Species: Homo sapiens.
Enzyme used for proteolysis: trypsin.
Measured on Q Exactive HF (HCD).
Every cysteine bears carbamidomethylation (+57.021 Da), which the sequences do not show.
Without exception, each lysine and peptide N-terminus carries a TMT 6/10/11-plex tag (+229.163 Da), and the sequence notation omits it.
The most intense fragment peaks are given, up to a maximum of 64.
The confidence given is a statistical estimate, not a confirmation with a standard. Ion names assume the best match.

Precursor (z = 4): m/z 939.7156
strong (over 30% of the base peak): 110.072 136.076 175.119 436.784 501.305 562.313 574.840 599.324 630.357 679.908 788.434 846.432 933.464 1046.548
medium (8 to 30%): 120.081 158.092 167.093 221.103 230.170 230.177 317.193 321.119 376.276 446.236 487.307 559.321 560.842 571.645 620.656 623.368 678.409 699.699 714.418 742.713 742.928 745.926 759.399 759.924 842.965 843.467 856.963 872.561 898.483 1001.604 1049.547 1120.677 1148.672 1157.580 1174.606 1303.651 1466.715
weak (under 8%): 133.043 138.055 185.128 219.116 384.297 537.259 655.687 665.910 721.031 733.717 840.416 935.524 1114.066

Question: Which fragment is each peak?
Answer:
ion	m/z
y1	175.12
y3	317.19
y4	446.24
y5	559.32
y6	630.36
y7	759.40
y8	846.43
y9	933.46
y10	1046.55
y11	1174.61
y12	1303.65
y13	1466.72
b4	872.56
b4²⁺	436.78
b5	1001.60
b5²⁺	501.31
b6	1148.67
b6²⁺	574.84
b7²⁺	623.37
b8²⁺	679.91
b9²⁺	759.92
b10²⁺	788.43
b11²⁺	856.96
b11³⁺	571.65
b12³⁺	620.66
b15³⁺	721.03
y1-NH3	158.09
y11-NH3	1157.58
a6	1120.68
internal AL	185.13
immonium H	110.07
immonium F	120.08
immonium C(cam)	133.04
immonium Y	136.08
whole tag	230.17

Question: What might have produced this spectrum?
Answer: AKVDEFPLCGHM[Oxidation]VSDEYEQLSSEALEAAR
Confidence: high, 99%

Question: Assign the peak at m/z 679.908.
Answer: Peak m/z 679.908 -> b8²⁺: the first 8 residues (AKVDEFPL), charge 2+.

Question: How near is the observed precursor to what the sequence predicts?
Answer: Since the calculated m/z is 939.7129, the error works out to +2.9 ppm.